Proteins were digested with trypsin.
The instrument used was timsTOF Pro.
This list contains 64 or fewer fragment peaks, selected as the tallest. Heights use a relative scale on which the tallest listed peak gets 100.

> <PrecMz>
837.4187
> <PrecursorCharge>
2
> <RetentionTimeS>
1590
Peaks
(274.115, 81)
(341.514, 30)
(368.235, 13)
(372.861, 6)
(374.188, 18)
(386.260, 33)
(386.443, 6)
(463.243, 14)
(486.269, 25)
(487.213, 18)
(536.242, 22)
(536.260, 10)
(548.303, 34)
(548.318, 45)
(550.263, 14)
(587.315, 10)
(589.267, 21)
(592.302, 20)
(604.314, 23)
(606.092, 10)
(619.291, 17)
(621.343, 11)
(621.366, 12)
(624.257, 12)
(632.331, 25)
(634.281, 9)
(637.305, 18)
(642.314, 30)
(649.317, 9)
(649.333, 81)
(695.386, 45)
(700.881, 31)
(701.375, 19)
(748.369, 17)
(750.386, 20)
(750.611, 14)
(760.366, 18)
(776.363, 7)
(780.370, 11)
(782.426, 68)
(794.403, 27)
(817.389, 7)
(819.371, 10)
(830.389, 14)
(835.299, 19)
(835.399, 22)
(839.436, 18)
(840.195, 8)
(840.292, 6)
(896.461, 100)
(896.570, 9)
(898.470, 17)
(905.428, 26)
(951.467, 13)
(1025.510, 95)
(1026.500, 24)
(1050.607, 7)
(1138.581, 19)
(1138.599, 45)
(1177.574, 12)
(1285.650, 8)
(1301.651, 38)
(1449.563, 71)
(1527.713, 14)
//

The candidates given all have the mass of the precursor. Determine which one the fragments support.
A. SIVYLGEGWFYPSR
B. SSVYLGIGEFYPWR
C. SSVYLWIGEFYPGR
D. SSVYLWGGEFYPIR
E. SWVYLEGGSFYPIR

Answer: E

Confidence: 0.99
Marked peaks: 274.115 [b2]; 368.235 [y3-NH3]; 536.242 [b4]; 548.318 [y4]; 621.343 [a5]; 642.314 [y11-H2O(2+)]; 649.333 [b5]; 695.386 [y5]; 760.366 [b6-H2O]; 782.426 [y6]; 817.389 [b7-H2O]; 835.399 [b7]; 839.436 [y7]; 896.461 [y8]; 1025.510 [y9]; 1138.581 [y10]; 1301.651 [y11]